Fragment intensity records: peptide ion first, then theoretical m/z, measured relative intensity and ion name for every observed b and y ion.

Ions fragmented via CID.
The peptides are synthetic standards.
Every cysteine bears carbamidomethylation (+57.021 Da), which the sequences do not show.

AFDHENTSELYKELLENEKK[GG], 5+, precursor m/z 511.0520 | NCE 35
1307.554	1 "b11"
1144.491	1 "b10"
1031.406	4 "b9"
1017.476	1 "b17^2+"
976.502	1 "y15^2+"
960.455	5 "b16^2+"
902.364	2 "b8"
895.933	9 "b15^2+"
874.463	2 "y6"
868.957	2 "y13^2+"
839.391	34 "b14^2+"
825.441	14 "y12^2+"
815.332	7 "b7"
782.849	31 "b13^2+"
778.380	4 "y18^3+"
764.366	2 "b19^3+"
761.379	52 "y5"
721.667	12 "b18^3+"
718.328	3 "b12^2+"
714.284	8 "b6"
704.378	57 "y10^2+"
694.351	4 "y16^3+"
678.653	1 "b17^3+"
654.281	4 "b11^2+"
651.337	8 "y15^3+"
640.639	4 "b16^3+"
632.336	35 "y4"
622.846	9 "y9^2+"
613.323	22 "y14^3+"
600.241	7 "b5"
597.625	17 "b15^3+"
579.640	100 "y13^3+"
572.749	14 "b10^2+"
559.930	6 "b14^3+"
558.798	9 "y8^2+"
522.235	5 "b13^3+"
518.293	13 "y3"
516.207	5 "b9^2+"
494.277	6 "y7^2+"
479.221	2 "b12^3+"
471.199	6 "b4"
469.921	16 "y10^3+"
451.686	5 "b8^2+"
437.735	12 "y6^2+"
415.566	4 "y9^3+"
408.170	13 "b7^2+"
389.251	16 "y2"
381.193	10 "y5^2+"
372.868	12 "y8^3+"
357.646	4 "b6^2+"
334.140	6 "b3"
329.854	1 "y7^3+"
316.672	14 "y4^2+"
300.624	3 "b5^2+"
292.159	3 "y6^3+"
261.156	9 "y1"
259.650	4 "y3^2+"
254.464	1 "y5^3+"
236.103	1 "b4^2+"
219.113	36 "b2"

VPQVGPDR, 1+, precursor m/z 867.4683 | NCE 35
768.400	12 "y7"
693.357	100 "b7"
671.347	51 "y6"
543.289	32 "y5"
481.277	18 "b5"
444.220	13 "y4"
424.255	19 "b4"
387.199	5 "y3"
325.187	17 "b3"

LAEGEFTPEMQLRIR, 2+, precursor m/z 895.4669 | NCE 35
1615.815	7 "b14"
1502.731	4 "b13"
1290.699	2 "y10"
1143.630	6 "y9"
1042.583	16 "y8"
974.447	3 "b9"
945.530	2 "y7"
838.925	6 "y14^2+"
816.487	27 "y6"
808.411	2 "b14^2+"
803.406	11 "y13^2+"
751.869	2 "b13^2+"
748.351	4 "b7"
738.885	100 "y12^2+"
710.374	3 "y11^2+"
685.447	4 "y5"
647.304	7 "b6"
645.853	34 "y10^2+"
572.319	7 "y9^2+"
557.388	3 "y4"
521.795	10 "y8^2+"
500.235	3 "b5"
473.269	2 "y7^2+"
371.193	2 "b4"
314.171	1 "b3"
288.203	2 "y2"

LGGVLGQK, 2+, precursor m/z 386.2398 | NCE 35
658.388	98 "y7"
625.367	6 "b7"
601.367	100 "y6"
544.345	8 "y5"
497.308	3 "b6"
445.277	78 "y4"
440.287	24 "b5"
332.193	47 "y3"
329.698	6 "y7^2+"
327.203	39 "b4"
301.187	4 "y6^2+"
275.171	2 "y2"
228.134	10 "b3"
171.113	38 "b2"
147.113	9 "y1"

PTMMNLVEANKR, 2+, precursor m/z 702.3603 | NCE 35
1306.661	5 "y11"
1229.602	17 "b11"
1205.613	22 "y10"
1101.507	5 "b10"
1074.572	43 "y9"
987.464	11 "b9"
943.532	71 "y8"
916.427	14 "b8"
829.489	41 "y7"
787.384	11 "b7"
716.405	89 "y6"
688.316	32 "b6"
653.834	43 "y11^2+"
617.337	100 "y5"
615.305	11 "b11^2+"
603.310	81 "y10^2+"
575.232	14 "b5"
537.790	44 "y9^2+"
488.294	49 "y4"
472.270	11 "y8^2+"
461.189	13 "b4"
417.257	13 "y3"
415.248	27 "y7^2+"
330.148	22 "b3"
303.214	5 "y2"
199.108	3 "b2"

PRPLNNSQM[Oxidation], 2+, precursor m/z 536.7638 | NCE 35
907.474	100 "b8"
819.367	70 "y7"
779.416	50 "b7"
722.314	10 "y6"
692.384	10 "b6"
578.341	10 "b5"
495.187	40 "y4"
488.237	20 "y8^2+"
464.298	80 "b4"
454.241	70 "b8^2+"
390.212	10 "b7^2+"
381.144	10 "y3"
294.112	20 "y2"
254.161	50 "b2"
166.053	40 "y1"

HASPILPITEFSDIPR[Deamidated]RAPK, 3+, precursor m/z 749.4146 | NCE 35
1627.880	2 "y14"
1408.711	7 "b13"
1187.653	1 "y10"
1059.583	3 "b10"
1055.089	20 "y19^2+"
1050.565	1 "b19^2+"
1040.585	2 "y9"
1019.570	100 "y18^2+"
1002.039	17 "b18^2+"
976.054	85 "y17^2+"
966.521	1 "b17^2+"
953.553	2 "y8"
930.541	2 "b9"
927.528	2 "y16^2+"
888.470	2 "b16^2+"
870.986	5 "y15^2+"
838.526	7 "y7"
829.493	2 "b8"
814.444	7 "y14^2+"
761.401	2 "b14^2+"
725.442	12 "y6"
716.409	3 "b7"
709.375	4 "y12^2+"
658.852	2 "y11^2+"
647.346	2 "b12^2+"
628.389	2 "y5"
619.356	8 "b6"
603.830	1 "b11^2+"
594.330	3 "y10^2+"
506.272	2 "b5"
419.767	12 "y7^2+"
363.224	2 "y6^2+"
315.203	8 "y3"
296.135	7 "b3"
244.166	3 "y2"

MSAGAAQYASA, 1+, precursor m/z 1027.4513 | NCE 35
938.404	83 "b10"
896.411	4 "y10"
851.372	100 "b9"
809.379	22 "y9"
780.334	74 "b8"
738.342	19 "y8"
617.271	25 "b7"
610.283	15 "y6"
539.246	18 "y5"
489.213	3 "b6"
418.175	2 "b5"